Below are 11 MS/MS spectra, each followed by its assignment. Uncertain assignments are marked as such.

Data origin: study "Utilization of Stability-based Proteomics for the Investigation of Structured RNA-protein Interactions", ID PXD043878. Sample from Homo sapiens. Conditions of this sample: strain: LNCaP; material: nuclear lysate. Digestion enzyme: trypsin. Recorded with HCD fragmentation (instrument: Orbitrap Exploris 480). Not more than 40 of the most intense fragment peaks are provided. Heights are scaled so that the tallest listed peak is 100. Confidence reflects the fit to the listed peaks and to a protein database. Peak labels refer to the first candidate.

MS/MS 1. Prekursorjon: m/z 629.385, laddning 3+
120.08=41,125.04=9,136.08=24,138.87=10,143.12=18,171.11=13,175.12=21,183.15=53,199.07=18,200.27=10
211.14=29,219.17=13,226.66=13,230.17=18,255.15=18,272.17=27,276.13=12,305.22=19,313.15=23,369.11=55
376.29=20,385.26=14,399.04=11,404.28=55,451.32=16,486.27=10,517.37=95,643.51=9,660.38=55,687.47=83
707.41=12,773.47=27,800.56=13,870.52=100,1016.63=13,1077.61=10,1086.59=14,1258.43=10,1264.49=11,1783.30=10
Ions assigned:
* 175.12 = y1
* 272.17 = y2
* 385.26 = y3
* 660.38 = y5
* 773.47 = y6
* 870.52 = y7
* 1086.59 = y9
* 404.28 = b1
* 517.37 = b2
* 687.47 = b4
* 800.56 = b5
* 1016.63 = b7
* 255.15 = y2-NH3
* 376.29 = a1
* 143.12 = LG-CO internal
* 171.11 = LG internal
* 183.15 = PI-CO internal
* 211.14 = PI internal
* 276.13 = FQ internal
* 486.27 = PIFQ internal
* 120.08 = imm. F
* 305.22 = intact tag
Match: (+304.21)-VLLGLSEPIFQLPR
Est. probability: 99%
PTMs: a TMTpro tag on the N-terminus
Bonds covered: 10 of 13
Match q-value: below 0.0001
Organism: Homo sapiens

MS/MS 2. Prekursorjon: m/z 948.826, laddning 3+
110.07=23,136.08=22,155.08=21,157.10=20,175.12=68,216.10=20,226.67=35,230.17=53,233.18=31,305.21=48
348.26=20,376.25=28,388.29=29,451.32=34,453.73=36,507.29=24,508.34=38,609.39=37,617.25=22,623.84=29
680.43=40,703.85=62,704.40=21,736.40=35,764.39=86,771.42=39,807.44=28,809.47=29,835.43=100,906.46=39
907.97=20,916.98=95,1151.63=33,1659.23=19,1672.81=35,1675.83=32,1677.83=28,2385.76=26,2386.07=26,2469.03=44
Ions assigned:
* 451.32 = y1
* 508.34 = y2
* 609.39 = y3
* 680.43 = y4
* 809.47 = y5
* 1151.63 = y9
* 704.40 = b3
* 906.46 = b5
* 453.73 = b5++
* 623.84 = b8++
* 703.85 = b10++
* 1675.83 = b13-H2O
* 305.21 = intact tag
Match: (+304.21)-RQDSDLVQCGVTSPSSAEATGK(+304.21)
Est. probability: 90%
PTMs: a TMTpro tag on the N-terminus and a TMTpro tag on K22
Bonds covered: 10 of 21
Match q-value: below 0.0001
Organism: Homo sapiens

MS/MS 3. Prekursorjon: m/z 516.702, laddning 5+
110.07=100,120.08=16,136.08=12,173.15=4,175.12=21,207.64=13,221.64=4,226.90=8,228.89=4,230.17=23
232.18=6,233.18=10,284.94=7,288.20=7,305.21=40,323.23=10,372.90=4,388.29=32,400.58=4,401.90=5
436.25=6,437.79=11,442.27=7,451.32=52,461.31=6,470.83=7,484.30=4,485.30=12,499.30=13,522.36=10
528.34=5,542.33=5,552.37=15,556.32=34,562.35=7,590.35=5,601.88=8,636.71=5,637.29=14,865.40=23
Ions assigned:
* 451.32 = y1
* 470.83 = y3++
* 528.34 = y4++
* 601.88 = y5++
* 436.25 = b1
* 499.30 = b3++
* 556.32 = b4++
* 562.35 = K(+304.21)E internal
* 110.07 = imm. H
* 120.08 = imm. F
* 305.21 = intact tag
Match: (+304.21)-MK(+304.21)ENHEFDGK(+304.21)K(+304.21)
Est. probability: 99%
PTMs: a TMTpro tag on the N-terminus, a TMTpro tag on K2, a TMTpro tag on K10 and a TMTpro tag on K11
Bonds covered: 7 of 10
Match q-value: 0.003
Organism: Homo sapiens

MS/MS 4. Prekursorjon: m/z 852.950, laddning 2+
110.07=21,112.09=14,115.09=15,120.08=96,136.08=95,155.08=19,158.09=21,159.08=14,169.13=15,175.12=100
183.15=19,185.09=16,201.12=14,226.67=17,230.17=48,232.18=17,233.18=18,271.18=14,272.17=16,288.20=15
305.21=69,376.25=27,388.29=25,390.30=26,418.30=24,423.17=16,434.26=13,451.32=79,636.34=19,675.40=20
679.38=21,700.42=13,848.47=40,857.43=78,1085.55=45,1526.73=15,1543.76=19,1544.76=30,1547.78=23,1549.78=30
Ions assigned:
* 175.12 = y1
* 288.20 = y2
* 857.43 = y6
* 1085.55 = y8
* 418.30 = b1
* 848.47 = b5
* 158.09 = y1-NH3
* 271.18 = y2-NH3
* 390.30 = a1
* 423.17 = YMQ internal
* 112.09 = imm. R-NH3
* 120.08 = imm. F
* 136.08 = imm. Y
* 305.21 = intact tag
Match: (+304.21)-LSDLDYMQFIR
Est. probability: 99%
PTMs: a TMTpro tag on the N-terminus
Bonds covered: 5 of 10
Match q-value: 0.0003
Organism: Homo sapiens

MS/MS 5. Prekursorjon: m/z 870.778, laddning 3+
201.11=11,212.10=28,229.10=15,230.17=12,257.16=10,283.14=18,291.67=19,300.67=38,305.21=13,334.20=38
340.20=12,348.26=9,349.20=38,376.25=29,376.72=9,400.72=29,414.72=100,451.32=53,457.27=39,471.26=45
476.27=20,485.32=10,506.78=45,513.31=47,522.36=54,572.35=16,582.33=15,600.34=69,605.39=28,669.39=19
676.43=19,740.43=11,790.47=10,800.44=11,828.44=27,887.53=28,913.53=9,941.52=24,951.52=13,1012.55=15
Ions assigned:
* 451.32 = y1
* 522.36 = y2
* 669.39 = y3
* 740.43 = y4
* 951.52 = y6
* 476.27 = y6++
* 376.25 = b1
* 513.31 = b2
* 257.16 = b2++
* 600.34 = b3
* 300.67 = b3++
* 349.20 = b4++
* 828.44 = b5
* 414.72 = b5++
* 941.52 = b6
* 471.26 = b6++
* 1012.55 = b7
* 506.78 = b7++
* 605.39 = y3-CH4SO
* 676.43 = y4-CH4SO
* 790.47 = y5-CH4SO
* 887.53 = y6-CH4SO
* 582.33 = b3-H2O
* 291.67 = b3-H2O++
* 340.20 = b4-H2O++
* 348.26 = a1
* 485.32 = a2
* 572.35 = a3
* 800.44 = a5
* 913.53 = a6
* 201.11 = PM-CO internal
* 212.10 = PN internal
* 229.10 = PM internal
* 283.14 = PNA internal
* 305.21 = intact tag
Match: (+304.21)-AHSPMIAVGSDDSSPNAM(+15.99)AK(+304.21)
Est. probability: 99%
PTMs: a TMTpro tag on the N-terminus, oxidation on M18 and a TMTpro tag on K20
Bonds covered: 12 of 19
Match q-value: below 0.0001
Organism: Homo sapiens

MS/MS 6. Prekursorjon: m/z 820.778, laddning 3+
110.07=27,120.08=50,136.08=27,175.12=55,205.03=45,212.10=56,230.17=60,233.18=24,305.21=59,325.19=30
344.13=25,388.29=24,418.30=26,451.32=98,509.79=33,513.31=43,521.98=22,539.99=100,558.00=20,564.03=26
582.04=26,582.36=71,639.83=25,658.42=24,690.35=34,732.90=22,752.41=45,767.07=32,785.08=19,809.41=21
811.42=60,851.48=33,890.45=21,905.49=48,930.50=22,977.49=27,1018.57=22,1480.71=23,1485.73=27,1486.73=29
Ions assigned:
* 451.32 = y1
* 582.36 = y2
* 1018.57 = b6
* 509.79 = b6++
* 639.83 = b8++
* 690.35 = b9++
* 811.42 = b11++
* 890.45 = b13++
* 658.42 = b3-NH3
* 344.13 = PMD internal
* 305.21 = intact tag
Match: (+304.21)-TIRPMDMETIEASVMK(+304.21)
Est. probability: 90%
PTMs: a TMTpro tag on the N-terminus and a TMTpro tag on K16
Bonds covered: 7 of 15
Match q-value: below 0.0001
Organism: Homo sapiens

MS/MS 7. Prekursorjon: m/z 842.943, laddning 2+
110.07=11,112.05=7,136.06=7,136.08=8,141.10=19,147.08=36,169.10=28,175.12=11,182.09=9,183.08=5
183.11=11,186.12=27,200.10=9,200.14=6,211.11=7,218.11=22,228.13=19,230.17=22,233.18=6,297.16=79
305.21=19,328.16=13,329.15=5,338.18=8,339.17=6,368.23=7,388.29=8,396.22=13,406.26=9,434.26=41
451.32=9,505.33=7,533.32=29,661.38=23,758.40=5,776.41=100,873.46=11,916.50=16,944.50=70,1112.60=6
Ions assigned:
* 147.08 = y1
* 218.11 = y2
* 434.26 = b1
* 533.32 = b2
* 661.38 = b3
* 776.41 = b4
* 873.46 = b5
* 944.50 = b6
* 1112.60 = b8
* 200.10 = y2-H2O
* 328.16 = y3-H2O
* 329.15 = y3-NH3
* 758.40 = b4-H2O
* 406.26 = a1
* 505.33 = a2
* 916.50 = a6
* 141.10 = PA-CO internal
* 169.10 = PA internal
* 200.14 = VQ-CO internal
* 228.13 = VQ internal
* 297.16 = PAQ internal
* 396.22 = PAQV internal
* 305.21 = intact tag
Match: (+304.21)-EVQDPAPAQVQAQ
Est. probability: 99%
PTMs: a TMTpro tag on the N-terminus
Bonds covered: 9 of 12
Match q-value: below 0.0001
Organism: Homo sapiens

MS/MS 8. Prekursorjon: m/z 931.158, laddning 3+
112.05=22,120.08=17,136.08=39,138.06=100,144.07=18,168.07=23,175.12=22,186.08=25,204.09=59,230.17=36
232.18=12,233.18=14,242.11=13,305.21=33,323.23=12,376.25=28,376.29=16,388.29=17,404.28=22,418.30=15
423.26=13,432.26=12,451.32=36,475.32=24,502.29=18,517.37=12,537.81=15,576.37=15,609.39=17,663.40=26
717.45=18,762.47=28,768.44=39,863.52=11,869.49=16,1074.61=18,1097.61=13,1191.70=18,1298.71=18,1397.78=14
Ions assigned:
* 451.32 = y1
* 609.39 = y3
* 404.28 = b1
* 517.37 = b2
* 717.45 = b4
* 376.29 = a1
* 136.08 = imm. Y
* 305.21 = intact tag
Match: (+304.21)-VLAELYVSDREGSDATGDGTK(+304.21)
Est. probability: 90%
PTMs: a TMTpro tag on the N-terminus and a TMTpro tag on K21
Bonds covered: 5 of 20
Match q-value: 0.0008
Organism: Homo sapiens

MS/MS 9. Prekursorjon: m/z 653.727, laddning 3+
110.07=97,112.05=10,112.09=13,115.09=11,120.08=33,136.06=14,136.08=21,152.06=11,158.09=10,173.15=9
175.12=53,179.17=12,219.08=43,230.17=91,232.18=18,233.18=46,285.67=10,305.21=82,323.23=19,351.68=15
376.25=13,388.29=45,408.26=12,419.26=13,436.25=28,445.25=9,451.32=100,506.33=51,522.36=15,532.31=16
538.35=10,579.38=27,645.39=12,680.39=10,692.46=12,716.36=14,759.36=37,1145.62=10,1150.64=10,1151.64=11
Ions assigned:
* 451.32 = y1
* 680.39 = y3
* 419.26 = b1
* 305.21 = intact tag
Match: (+304.21)-NLDK(+304.21)SIDNK(+304.21)
Est. probability: 90%
PTMs: a TMTpro tag on the N-terminus, a TMTpro tag on K4 and a TMTpro tag on K9
Bonds covered: 3 of 8
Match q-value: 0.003

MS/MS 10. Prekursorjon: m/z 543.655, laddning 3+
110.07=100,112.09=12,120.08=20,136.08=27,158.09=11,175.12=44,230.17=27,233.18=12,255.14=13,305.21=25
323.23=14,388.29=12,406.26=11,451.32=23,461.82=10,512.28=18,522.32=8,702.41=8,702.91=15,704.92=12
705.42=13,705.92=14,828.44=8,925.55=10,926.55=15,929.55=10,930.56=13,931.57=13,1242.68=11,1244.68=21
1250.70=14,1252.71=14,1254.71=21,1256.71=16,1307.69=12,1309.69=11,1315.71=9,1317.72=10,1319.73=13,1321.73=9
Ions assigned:
* 175.12 = y1
* 158.09 = y1-NH3
* 255.14 = y2-NH3
* 828.44 = y8-CH4SO
* 522.32 = p-CH4SO+++
* 112.09 = imm. R-NH3
* 305.21 = intact tag
Match: (+304.21)-K(+304.21)GMVM(+15.99)VSPR
Est. probability: 35%
Not ruled out: (+304.21)-K(+304.21)GM(+15.99)VMVSPR - 25%
The fragments leave the site open.

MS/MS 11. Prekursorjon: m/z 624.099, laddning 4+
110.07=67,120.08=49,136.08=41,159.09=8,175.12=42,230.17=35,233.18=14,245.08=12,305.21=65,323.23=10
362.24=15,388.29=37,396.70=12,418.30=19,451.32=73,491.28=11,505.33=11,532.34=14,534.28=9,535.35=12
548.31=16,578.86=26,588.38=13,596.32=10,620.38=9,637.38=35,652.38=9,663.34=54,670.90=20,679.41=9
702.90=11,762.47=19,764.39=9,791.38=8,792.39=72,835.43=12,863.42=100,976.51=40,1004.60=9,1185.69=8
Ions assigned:
* 451.32 = y1
* 637.38 = y3
* 535.35 = y4++
* 578.86 = y5++
* 652.38 = y6++
* 702.90 = y7++
* 362.24 = b1
* 548.31 = b2
* 663.34 = b3
* 792.39 = b4
* 863.42 = b5
* 976.51 = b6
* 620.38 = y6-CH4SO++
* 670.90 = y7-CH4SO++
* 764.39 = a4
* 835.43 = a5
* 245.08 = DE internal
* 159.09 = imm. W
* 305.21 = intact tag
Match: (+304.21)-GWDEALLTM(+15.99)SK(+304.21)GEK(+304.21)
Est. probability: 99%
PTMs: a TMTpro tag on the N-terminus, oxidation on M9, a TMTpro tag on K11 and a TMTpro tag on K14
Bonds covered: 12 of 13
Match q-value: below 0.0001
Organism: Homo sapiens